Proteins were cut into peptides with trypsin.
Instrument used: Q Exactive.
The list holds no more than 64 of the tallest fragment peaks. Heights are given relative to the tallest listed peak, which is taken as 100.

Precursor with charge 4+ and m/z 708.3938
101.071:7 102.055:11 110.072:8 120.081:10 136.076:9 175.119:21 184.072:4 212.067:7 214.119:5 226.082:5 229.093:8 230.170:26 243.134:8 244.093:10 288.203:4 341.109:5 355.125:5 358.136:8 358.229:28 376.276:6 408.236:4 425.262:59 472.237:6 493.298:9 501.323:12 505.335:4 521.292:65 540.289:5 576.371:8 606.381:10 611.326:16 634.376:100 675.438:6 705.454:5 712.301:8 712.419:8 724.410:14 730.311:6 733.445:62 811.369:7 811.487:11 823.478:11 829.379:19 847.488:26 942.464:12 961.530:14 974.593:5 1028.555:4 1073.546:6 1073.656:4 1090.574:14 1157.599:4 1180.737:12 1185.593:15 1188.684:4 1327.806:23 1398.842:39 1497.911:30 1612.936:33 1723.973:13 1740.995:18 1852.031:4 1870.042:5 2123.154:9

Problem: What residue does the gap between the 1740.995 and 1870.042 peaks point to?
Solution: The interval measures 129.047 and matches glutamate (E), residue mass 129.043.

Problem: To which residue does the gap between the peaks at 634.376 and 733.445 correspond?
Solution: The spacing of 99.069 matches valine (V), whose residue mass is 99.068.

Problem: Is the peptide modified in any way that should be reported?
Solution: Yes. What should be reported: a TMT 6/10/11-plex tag on the N-terminus and a TMT 6/10/11-plex tag on K13.

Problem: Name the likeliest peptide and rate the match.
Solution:
- (tmt)-QYLVNNEQDVAFK(tmt)VIADHIR [high, 99%]

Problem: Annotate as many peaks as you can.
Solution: {"imm. Q": 101.071, "imm. E": 102.055, "imm. H": 110.072, "imm. F": 120.081, "imm. Y": 136.076, "y1": 175.119, "int VN": 214.119, "int NE-H2O": 226.082, "int NN": 229.093, "tag ion": 230.170, "int NE": 244.093, "y2": 288.203, "int NNE": 358.136, "b1": 358.229, "y3-NH3": 408.236, "y3": 425.262, "a2": 493.298, "int FK(tmt)": 505.335, "b2": 521.292, "y4": 540.289, "int AFK(tmt)": 576.371, "a3": 606.381, "y5": 611.326, "b3": 634.376, "int VAFK(tmt)": 675.438, "a4": 705.454, "y6": 724.410, "b4": 733.445, "y7": 823.478, "b5": 847.488, "b6": 961.530, "b7-NH3": 1073.546, "b7": 1090.574, "y8": 1180.737, "y9": 1327.806, "y10": 1398.842, "y11": 1497.911, "y12": 1612.936, "y13-NH3": 1723.973, "y13": 1740.995, "y14-H2O": 1852.031, "y14": 1870.042}

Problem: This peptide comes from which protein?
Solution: Alanine--tRNA ligase (alaS, P67010), residues 264 to 283.

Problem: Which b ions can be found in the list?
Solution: b1, b2, b3, b4, b5, b6 and b7.

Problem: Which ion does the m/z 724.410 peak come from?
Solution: The m/z 724.410 peak is y6, meaning the last 6 residues (IADHIR), charge 1+.

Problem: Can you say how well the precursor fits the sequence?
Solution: Since the calculated m/z is 708.3959, the error works out to -2.9 ppm.